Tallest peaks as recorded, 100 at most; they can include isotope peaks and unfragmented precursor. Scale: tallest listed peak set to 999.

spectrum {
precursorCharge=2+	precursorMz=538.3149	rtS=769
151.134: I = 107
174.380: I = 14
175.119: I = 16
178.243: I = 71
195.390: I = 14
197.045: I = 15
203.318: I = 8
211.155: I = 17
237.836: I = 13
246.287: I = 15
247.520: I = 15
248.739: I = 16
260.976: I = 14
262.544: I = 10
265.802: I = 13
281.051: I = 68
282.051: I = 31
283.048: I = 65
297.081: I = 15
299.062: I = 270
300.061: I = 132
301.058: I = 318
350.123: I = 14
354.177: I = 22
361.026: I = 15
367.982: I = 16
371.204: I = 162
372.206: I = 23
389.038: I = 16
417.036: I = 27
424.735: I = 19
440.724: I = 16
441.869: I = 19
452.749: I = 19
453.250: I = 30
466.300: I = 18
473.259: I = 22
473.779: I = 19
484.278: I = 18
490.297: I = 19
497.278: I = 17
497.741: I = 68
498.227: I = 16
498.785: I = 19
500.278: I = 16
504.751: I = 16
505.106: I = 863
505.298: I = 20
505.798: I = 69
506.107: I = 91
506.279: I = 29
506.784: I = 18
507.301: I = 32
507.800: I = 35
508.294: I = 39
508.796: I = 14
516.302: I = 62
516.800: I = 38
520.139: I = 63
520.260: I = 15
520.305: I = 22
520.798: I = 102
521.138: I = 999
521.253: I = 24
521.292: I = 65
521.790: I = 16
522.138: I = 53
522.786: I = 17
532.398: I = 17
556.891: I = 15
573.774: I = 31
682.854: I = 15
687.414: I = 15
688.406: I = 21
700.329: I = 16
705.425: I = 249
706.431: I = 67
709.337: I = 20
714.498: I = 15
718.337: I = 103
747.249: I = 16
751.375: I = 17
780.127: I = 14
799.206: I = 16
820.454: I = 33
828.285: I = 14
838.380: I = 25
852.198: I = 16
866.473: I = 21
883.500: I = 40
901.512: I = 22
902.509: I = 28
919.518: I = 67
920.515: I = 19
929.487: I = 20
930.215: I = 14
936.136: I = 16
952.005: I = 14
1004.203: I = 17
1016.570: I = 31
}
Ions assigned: 175.119: y1+, 490.297: y4+, 705.425: y6+, 820.454: y7+, 919.518: y8+, 371.204: b3+, 901.512: b8+, 687.414: y6-H2O+, 354.177: b3-NH3+, 883.500: b8-H2O+, 372.206: b3+ M+1, 706.431: y6+ M+1, 920.515: y8+ M+1
Suggested sequence: RVDSKTLTR (confidence 0.90)
Monoisotopic mass: 1074.6146 Da | Error: +0.6 ppm | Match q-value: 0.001 | Protein's organism: Homo sapiens | Order taken from the database: S4-K5, T6-T8

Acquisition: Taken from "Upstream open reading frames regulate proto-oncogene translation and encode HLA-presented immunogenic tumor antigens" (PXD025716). Species: Homo sapiens. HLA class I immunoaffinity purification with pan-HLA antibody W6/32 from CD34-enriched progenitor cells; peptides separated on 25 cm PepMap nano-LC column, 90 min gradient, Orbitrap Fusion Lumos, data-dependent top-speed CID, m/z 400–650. Conditions of this sample: material: CD34-enriched hematopoietic progenitor cells from mobilized blood; clinical group: benign (no hematological malignancy); extract: HLA class I peptides (W6/32 immunoaffinity); method: nano-LC-MS/MS, Orbitrap Fusion Lumos, CID, positive. Data were acquired on peptides that had not been treated with a protease. The data were collected using CID fragmentation.